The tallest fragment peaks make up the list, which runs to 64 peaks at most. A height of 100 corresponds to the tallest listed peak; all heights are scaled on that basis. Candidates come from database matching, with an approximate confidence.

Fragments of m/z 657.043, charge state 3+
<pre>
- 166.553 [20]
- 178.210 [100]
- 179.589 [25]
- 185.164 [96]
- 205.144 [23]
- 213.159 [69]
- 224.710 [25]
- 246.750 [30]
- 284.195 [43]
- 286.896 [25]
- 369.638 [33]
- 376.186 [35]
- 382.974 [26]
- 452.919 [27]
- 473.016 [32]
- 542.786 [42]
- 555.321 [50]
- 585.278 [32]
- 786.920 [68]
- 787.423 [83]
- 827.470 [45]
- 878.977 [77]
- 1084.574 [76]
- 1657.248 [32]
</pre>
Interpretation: IVALFDLIGEASGKPVPSR
Reliability: probable, 90%
Other possibilities: none
PTMs: none; Formula: C90H149N23O26; Share of listed intensity explained: 61%; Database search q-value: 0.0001; Species: Mycolicibacterium smegmatis; Measured neutral mass: 1968.107 Da; Residues the ladder does not order: I1-V2, F5-I8, G9-A11, S12-K14, P15-R19
Fragment assignments: [(555.321, "y(5)+"), (827.470, "y(8)+ +SGK"), (1084.574, "y(11)+ +GEA"), (542.786, "y(11)++"), (786.920, "y(15)++"), (878.977, "y(17)++ +AL"), (213.159, "b(2)+ +IV"), (284.195, "b(3)+ +A"), (185.164, "a(2)+"), (376.186, "LFD internal"), (787.423, "y(15)++ isotope")]

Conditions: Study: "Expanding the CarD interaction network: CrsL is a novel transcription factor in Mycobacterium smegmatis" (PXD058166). Sample from Mycolicibacterium smegmatis. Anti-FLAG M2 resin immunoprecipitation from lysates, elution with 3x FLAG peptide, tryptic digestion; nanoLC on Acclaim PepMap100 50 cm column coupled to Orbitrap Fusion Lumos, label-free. Sample conditions: material: cells; genotype: ApeB-FLAG; treatment: anhydrotetracycline induction; dose: 10 ng/mL anhydrotetracycline; time: stationary phase (24 h); medium: Middlebrook 7H9 with 0.2% glycerol and 0.05% Tween 80; extract: anti-FLAG immunoprecipitation eluate. The digesting enzyme was trypsin. Peptides were fragmented with HCD and the spectra were recorded on Orbitrap Fusion Lumos.